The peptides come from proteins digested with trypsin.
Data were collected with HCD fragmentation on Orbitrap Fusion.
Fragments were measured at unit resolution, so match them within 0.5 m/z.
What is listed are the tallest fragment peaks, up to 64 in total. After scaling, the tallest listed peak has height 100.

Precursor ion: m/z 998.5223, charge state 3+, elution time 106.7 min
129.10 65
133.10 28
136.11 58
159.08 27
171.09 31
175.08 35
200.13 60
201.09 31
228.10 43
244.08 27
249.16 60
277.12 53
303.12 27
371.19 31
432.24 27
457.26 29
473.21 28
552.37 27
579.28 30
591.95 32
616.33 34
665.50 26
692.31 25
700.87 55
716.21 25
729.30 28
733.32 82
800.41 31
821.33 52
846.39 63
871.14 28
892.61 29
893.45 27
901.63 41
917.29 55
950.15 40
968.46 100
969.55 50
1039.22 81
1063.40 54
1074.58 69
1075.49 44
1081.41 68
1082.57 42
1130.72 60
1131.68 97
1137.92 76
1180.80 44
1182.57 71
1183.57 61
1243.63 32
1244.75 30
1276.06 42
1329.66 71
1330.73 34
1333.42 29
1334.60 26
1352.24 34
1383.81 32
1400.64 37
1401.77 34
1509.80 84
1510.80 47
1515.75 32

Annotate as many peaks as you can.
y7 (968.46), b6 (733.32), y19²⁺ (1039.22), y10 (1329.66), y9 (1182.57), y20²⁺ (1074.58), y8 (1081.41), b7 (846.39), y9 M+1 (1183.57), a2 (249.16), immonium Y (136.11), b8 (917.29), y11²⁺ (700.87), b2 (277.12), y6 (821.33), y7 M+1 (969.55), y22²⁺ (1180.80), y8 M+1 (1082.57), y16²⁺ (901.63), y11 (1400.64), y10 M+1 (1330.73), y11 M+1 (1401.77), y12 (1515.75), y9²⁺ (591.95), y4 (579.28), y16-H2O²⁺ (892.61), y3 (432.24), y2 (303.12), b10-H2O²⁺ (552.37), y10²⁺ (665.50), y5 (692.31), b6-NH3 (716.21)

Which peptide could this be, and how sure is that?
LYNDKVIAGFAGGTADAFTLFELFERK
Posterior probability: 99%